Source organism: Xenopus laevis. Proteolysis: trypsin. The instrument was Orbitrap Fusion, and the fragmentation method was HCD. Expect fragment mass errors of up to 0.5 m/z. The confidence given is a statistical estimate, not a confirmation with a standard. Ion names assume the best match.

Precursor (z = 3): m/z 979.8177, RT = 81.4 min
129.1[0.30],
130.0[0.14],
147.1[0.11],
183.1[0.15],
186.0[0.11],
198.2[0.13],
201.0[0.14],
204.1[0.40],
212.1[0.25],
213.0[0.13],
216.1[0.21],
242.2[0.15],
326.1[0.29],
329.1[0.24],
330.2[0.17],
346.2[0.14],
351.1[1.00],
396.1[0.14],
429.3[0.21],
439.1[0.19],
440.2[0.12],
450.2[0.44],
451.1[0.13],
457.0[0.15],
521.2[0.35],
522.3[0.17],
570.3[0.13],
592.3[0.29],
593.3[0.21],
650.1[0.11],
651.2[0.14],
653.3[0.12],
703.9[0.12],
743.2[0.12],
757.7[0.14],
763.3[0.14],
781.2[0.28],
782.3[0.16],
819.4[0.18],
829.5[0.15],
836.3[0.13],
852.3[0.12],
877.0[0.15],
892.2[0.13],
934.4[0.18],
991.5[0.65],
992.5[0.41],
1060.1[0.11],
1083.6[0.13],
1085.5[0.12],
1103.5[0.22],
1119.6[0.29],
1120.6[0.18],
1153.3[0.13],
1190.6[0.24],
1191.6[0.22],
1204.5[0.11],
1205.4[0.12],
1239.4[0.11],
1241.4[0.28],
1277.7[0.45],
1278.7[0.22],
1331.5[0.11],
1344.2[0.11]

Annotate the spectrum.
351.1 y3; 991.5 y10; 1277.7 y13; 450.2 y4; 992.5 y10 isotope; 204.1 y2; 521.2 y5; 129.1 b2; 592.3 y6; 1119.6 y11; 1241.4 y25^2+; 1190.6 y12; 329.1 b4; 1278.7 y13 isotope; 1191.6 y12 isotope; 1120.6 y11 isotope; 819.4 y8; 934.4 y9; 242.2 b3; 763.3 b8-H2O; 451.1 y4 isotope; 1083.6 b12; 1331.5 b14; 147.1 y1; 1060.1 b22^2+

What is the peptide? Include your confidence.
AGISQPNIASSGFTNNTSAQGDNLAAVFGK [0.99]

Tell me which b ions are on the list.
b2, b3, b4, b12, b14 and b22.

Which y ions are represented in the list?
y1, y2, y3, y4, y5, y6, y8, y9, y10, y11, y12, y13 and y25.

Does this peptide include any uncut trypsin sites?
Zero missed sites.

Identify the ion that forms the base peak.
Identity of m/z 351.1: y3 - the last 3 residues (FGK), charge 1+.